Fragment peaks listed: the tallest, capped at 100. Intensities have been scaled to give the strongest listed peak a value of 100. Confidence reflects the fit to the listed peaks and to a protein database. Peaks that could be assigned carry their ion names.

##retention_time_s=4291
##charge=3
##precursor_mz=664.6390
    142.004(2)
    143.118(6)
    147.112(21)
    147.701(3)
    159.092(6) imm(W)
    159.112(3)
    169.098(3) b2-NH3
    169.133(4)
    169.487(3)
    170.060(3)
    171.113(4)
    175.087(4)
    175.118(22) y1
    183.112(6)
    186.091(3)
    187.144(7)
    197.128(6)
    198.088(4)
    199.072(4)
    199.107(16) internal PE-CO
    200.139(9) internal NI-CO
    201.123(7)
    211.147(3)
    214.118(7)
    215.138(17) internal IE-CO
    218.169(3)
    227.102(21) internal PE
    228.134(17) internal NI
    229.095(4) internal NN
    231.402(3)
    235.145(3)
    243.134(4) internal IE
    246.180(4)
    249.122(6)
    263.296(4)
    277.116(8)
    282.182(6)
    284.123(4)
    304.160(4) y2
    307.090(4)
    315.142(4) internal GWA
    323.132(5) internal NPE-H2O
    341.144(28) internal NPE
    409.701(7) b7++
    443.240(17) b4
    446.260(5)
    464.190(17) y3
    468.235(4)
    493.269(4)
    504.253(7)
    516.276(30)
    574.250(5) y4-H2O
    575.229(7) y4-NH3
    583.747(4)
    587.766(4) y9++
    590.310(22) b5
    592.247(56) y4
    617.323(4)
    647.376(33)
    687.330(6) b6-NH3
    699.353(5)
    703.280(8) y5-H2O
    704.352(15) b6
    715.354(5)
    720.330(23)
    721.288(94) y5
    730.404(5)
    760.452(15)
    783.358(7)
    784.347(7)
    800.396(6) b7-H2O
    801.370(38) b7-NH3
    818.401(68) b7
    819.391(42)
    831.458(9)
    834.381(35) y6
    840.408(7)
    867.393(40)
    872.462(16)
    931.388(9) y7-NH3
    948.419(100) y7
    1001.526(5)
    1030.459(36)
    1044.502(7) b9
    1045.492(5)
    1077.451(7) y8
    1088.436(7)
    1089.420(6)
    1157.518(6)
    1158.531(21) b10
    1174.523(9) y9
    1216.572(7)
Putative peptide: KGWAFNNPENIEQC[Carbamidomethyl]ER, firm
PTMs: carbamidomethylation on C14
Molecular formula: C85H126N26O28S
Calculated mass: 1990.8956 Da
Bond coverage: 12 of 15
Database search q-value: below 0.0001
Neutral mass: 1990.895 Da

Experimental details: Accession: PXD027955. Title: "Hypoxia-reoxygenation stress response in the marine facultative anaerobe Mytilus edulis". The sample was prepared from Mytilus edulis. Sample details: material: digestive gland mitochondria; extract: phosphoprotein enrichment; treatment: normoxic control. For digestion, trypsin was used. What were the spectra measured on? Q Exactive.